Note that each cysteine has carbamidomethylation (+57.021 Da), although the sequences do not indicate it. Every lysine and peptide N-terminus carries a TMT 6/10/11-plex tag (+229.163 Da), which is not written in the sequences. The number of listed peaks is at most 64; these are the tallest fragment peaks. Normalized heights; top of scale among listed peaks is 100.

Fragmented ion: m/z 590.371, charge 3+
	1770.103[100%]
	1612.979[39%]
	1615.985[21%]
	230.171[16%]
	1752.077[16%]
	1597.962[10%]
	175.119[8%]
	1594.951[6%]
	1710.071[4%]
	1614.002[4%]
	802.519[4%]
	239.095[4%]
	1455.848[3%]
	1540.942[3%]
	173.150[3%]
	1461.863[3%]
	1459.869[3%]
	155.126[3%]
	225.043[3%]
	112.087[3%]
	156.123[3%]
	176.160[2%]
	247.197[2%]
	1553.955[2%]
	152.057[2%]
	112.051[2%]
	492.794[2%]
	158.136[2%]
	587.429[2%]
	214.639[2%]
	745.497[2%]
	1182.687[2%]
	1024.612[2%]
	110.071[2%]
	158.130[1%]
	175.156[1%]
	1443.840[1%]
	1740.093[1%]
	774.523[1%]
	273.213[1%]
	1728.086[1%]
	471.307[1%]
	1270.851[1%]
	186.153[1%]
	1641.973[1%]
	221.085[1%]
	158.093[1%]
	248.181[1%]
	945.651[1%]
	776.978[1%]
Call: KASGPPKGPSR
Confidence: 90%
Modifications: only the fixed ones; Explained intensity: 13%; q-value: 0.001; Taxon: Homo sapiens; Measured neutral mass: 1768.091 Da; Residues whose order the peaks leave open: A2-S3, P5-S10
Peak annotations: 230.171 = cleaved tag, 175.119 = y1, 802.519 = b4, 112.087 = R-17 immonium, 587.429 = b1, 745.497 = b3, 1182.687 = y10, 1024.612 = y8, 774.523 = a4, 158.093 = y1-17

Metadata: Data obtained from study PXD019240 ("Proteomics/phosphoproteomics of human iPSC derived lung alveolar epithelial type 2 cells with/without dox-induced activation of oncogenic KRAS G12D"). The material is from Homo sapiens. Sample details: strain: iPSC line with NKX2-1 GFP and SFTPC tdTomato reporters; material: iPSC-derived alveolar epithelial type 2 cells; genotype: doxycycline-inducible KRAS G12D in AAVS1; extract: phosphopeptide enrichment; tmt mix: doxycycline vs vehicle. The peptides result from digestion with trypsin. The mass spectrometer used for acquisition was Q Exactive HF-X. Multiply charged fragments may be listed at their singly charged m/z, since the data were charge-deconvoluted.